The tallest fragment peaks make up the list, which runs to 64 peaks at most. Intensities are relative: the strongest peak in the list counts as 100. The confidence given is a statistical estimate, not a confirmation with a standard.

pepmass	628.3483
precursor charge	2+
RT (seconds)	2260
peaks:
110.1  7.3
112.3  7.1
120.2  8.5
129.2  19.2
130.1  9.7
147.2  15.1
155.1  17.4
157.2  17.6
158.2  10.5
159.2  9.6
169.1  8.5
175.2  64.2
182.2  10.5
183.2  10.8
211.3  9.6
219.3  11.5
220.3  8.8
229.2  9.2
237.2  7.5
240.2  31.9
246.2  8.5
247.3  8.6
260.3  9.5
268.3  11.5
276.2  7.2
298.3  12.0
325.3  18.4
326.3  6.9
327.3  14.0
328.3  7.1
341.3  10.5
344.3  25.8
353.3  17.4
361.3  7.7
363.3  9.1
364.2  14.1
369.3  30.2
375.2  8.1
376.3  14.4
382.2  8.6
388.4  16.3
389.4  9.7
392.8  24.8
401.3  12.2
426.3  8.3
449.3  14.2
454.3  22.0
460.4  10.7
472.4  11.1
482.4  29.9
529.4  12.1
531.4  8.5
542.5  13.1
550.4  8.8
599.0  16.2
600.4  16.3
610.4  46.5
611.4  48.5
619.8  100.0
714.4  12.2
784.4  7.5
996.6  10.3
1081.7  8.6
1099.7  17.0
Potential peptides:
* RPYTHELIAR: 99%
Mods: none
Chemical formula: C56H90N18O15
Monoisotopic mass: 1254.6833 Da
Mass error: -1.0 ppm
Intensity explained: 31%
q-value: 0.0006
Order not shown by the fragments: P2-E6
What each peak is:
110.1: imm(H)
129.2: a1
157.2: y1-H2O
175.2: y1
229.2: y2-NH3
237.2: b2-NH3
246.2: y2
341.3: y3-H2O
454.3: y4-H2O
472.4: y4
550.4: y9++
619.8: p-H2O++
784.4: b6
1081.7: b9
1099.7: y9

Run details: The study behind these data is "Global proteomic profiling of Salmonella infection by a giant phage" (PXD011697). Recorded for this sample: organism: Salmonella enterica serovar Typhimurium; material: cells; medium: M9CA medium with glucose. The protein sample was treated with trypsin for digestion. Run on Orbitrap Fusion Lumos. MS2 resolution: low (0.5 m/z tolerance).